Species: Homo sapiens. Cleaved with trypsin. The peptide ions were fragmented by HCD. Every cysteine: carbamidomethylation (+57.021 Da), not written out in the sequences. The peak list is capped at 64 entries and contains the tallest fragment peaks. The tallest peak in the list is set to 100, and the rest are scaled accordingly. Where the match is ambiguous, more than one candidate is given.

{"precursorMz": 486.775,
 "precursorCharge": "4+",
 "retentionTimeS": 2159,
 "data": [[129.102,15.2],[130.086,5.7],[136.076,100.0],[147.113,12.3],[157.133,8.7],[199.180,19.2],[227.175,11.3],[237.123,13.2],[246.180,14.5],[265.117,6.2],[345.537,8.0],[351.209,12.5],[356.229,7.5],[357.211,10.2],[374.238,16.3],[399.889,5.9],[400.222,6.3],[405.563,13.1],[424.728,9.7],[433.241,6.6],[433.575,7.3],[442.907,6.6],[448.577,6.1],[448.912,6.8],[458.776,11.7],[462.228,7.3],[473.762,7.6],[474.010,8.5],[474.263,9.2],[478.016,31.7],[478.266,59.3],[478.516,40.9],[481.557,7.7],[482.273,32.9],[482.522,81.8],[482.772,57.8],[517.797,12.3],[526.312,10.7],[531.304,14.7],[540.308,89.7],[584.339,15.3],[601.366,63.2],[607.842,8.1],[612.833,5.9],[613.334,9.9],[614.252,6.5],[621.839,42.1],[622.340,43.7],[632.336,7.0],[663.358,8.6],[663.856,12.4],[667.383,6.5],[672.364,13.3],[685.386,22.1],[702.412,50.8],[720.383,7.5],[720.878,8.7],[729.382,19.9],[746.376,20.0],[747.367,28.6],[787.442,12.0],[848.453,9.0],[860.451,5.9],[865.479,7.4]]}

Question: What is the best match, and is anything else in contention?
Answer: KKTEKSLTYYTNLQVK 99%

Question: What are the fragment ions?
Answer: 129.102 b2²⁺, 130.086 y1-NH3, 136.076 immonium Y, 147.113 y1, 237.123 internal TY-CO, 246.180 y2, 265.117 internal TY, 356.229 y3-H2O, 357.211 y3-NH3, 374.238 y3, 424.728 y7-NH3²⁺, 433.241 y7²⁺, 448.577 b11³⁺, 448.912 b11³⁺ M+1, 458.776 b8²⁺, 482.273 parent-H2O⁴⁺, 482.522 parent-NH3⁴⁺, 482.772 parent-NH3⁴⁺ M+1, 531.304 b9-H2O²⁺, 540.308 b9²⁺, 584.339 y5-NH3, 601.366 y5, 612.833 b10-H2O²⁺, 621.839 b10²⁺, 622.340 b10²⁺ M+1, 663.358 b11-H2O²⁺, 663.856 b11-NH3²⁺, 672.364 b11²⁺, 685.386 b6-NH3, 702.412 b6, 720.383 b12-H2O²⁺, 720.878 b12-NH3²⁺, 729.382 b12²⁺, 848.453 y7-NH3, 865.479 y7

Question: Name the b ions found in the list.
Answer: b2, b6, b8, b9, b10, b11 and b12.

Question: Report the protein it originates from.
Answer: Mechanosensitive cation channel TMEM63A (TMEM63A, O94886), residues 277 to 292.

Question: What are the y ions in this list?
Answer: y1, y2, y3, y5 and y7.